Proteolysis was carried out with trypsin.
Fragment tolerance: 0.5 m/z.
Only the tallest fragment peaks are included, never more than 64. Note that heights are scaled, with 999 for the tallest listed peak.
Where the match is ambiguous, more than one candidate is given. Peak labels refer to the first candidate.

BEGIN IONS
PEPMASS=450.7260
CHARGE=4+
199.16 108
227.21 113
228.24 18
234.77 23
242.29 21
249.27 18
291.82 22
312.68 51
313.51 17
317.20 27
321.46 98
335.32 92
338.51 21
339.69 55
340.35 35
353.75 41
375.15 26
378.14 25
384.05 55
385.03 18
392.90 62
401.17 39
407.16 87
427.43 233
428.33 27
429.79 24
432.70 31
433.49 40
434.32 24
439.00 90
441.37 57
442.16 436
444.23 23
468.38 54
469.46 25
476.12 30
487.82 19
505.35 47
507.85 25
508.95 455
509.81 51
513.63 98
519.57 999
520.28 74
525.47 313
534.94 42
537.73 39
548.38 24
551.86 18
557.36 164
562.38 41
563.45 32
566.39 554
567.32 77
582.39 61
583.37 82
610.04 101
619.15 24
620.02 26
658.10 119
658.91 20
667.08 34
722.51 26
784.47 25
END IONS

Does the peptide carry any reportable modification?
No, nothing to report.

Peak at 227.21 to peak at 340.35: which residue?
The gap amounts to 113.14; the matching residue is leucine or isoleucine (L/I) at residue mass 113.08.

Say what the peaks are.
427.43 y6 2+; 508.95 y7 2+ +Y; 566.39 y8 2+ +D; 610.04 y9 2+ +S; 407.16 y9 3+; 525.47 y12 3+ +LQN; 227.21 b2 +LL; 340.35 b3 +L; 468.38 b4 +Q; 582.39 b5 +N; 335.32 b6 2+ +S; 784.47 b7 +D; 658.10 y10-H2O 2+; 199.16 a2

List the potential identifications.
#1 LLLQNSDYFEHQHR, confident, 99%

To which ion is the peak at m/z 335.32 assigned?
The peak at m/z 335.32 is b6 2+: the first 6 residues (LLLQNS), charge 2+.

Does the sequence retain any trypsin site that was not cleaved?
None present.